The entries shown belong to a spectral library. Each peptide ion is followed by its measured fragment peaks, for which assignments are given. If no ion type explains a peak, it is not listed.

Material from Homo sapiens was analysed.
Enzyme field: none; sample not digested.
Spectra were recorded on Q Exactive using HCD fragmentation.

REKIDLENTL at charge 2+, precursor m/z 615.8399
moz:86.097 intensity:1000 annotation:Imm-L/I
moz:102.055 intensity:138 annotation:Imm-E
moz:132.102 intensity:354 annotation:y1+
moz:201.124 intensity:83 annotation:internal-ID-CO
moz:215.139 intensity:128 annotation:y2-H2O+
moz:216.098 intensity:187 annotation:internal-NT
moz:229.118 intensity:80 annotation:internal-ID
moz:233.150 intensity:234 annotation:y2+
moz:243.134 intensity:146 annotation:internal-LE
moz:329.181 intensity:111 annotation:y3-H2O+
moz:330.163 intensity:56 annotation:y3-NH3+
moz:442.746 intensity:99 annotation:b7++
moz:491.256 intensity:105 annotation:b8-NH3++
moz:499.766 intensity:154 annotation:b8++
moz:527.329 intensity:56 annotation:b4+
moz:541.285 intensity:213 annotation:b9-H2O++
moz:541.781 intensity:289 annotation:b9-NH3++
moz:550.289 intensity:160 annotation:b9++
moz:606.834 intensity:313 annotation:parent-H2O++
moz:607.329 intensity:405 annotation:parent-NH3++
moz:642.358 intensity:179 annotation:b5+
moz:755.440 intensity:102 annotation:b6+
moz:884.483 intensity:365 annotation:b7+
moz:945.521 intensity:65 annotation:y8+
moz:998.529 intensity:178 annotation:b8+
Probability correct: 99%

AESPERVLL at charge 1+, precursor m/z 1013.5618
moz:70.066 intensity:122 annotation:Imm-P
moz:86.097 intensity:169 annotation:Imm-L/I
moz:500.357 intensity:210 annotation:y4+
moz:653.297 intensity:99 annotation:b6-NH3+
moz:670.317 intensity:143 annotation:b6+
moz:726.452 intensity:91 annotation:y6+
moz:752.359 intensity:125 annotation:b7-NH3+
moz:813.482 intensity:1000 annotation:y7+
moz:882.472 intensity:174 annotation:b8+
moz:995.548 intensity:134 annotation:parent-H2O+
moz:996.545 intensity:154 annotation:parent-NH3+
Probability correct: 99%

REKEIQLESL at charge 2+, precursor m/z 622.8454
moz:86.097 intensity:1000 annotation:Imm-L/I
moz:101.071 intensity:173 annotation:Imm-Q
moz:102.055 intensity:108 annotation:Imm-E
moz:132.102 intensity:343 annotation:y1+
moz:201.124 intensity:79 annotation:y2-H2O+
moz:215.139 intensity:101 annotation:internal-EI-CO
moz:217.082 intensity:119 annotation:internal-ES
moz:219.134 intensity:448 annotation:y2+
moz:225.123 intensity:59 annotation:internal-EI-H2O
moz:242.150 intensity:146 annotation:internal-IQ
moz:243.135 intensity:170 annotation:internal-EI
moz:286.151 intensity:62 annotation:b2+
moz:330.165 intensity:119 annotation:y3-H2O+
moz:348.175 intensity:54 annotation:y3+
moz:384.207 intensity:58 annotation:b6-NH3++
moz:440.260 intensity:62 annotation:b7-H2O++
moz:449.264 intensity:118 annotation:b7++
moz:504.778 intensity:96 annotation:b8-H2O++
moz:505.273 intensity:109 annotation:b8-NH3++
moz:513.783 intensity:334 annotation:b8++
moz:543.291 intensity:141 annotation:b4+
moz:548.294 intensity:120 annotation:b9-H2O++
moz:557.297 intensity:210 annotation:b9++
moz:613.840 intensity:215 annotation:parent-H2O++
moz:656.374 intensity:179 annotation:b5+
moz:767.405 intensity:131 annotation:b6-NH3+
moz:784.430 intensity:344 annotation:b6+
moz:869.518 intensity:94 annotation:a7+
moz:897.518 intensity:251 annotation:b7+
moz:1026.562 intensity:316 annotation:b8+
Probability correct: 99%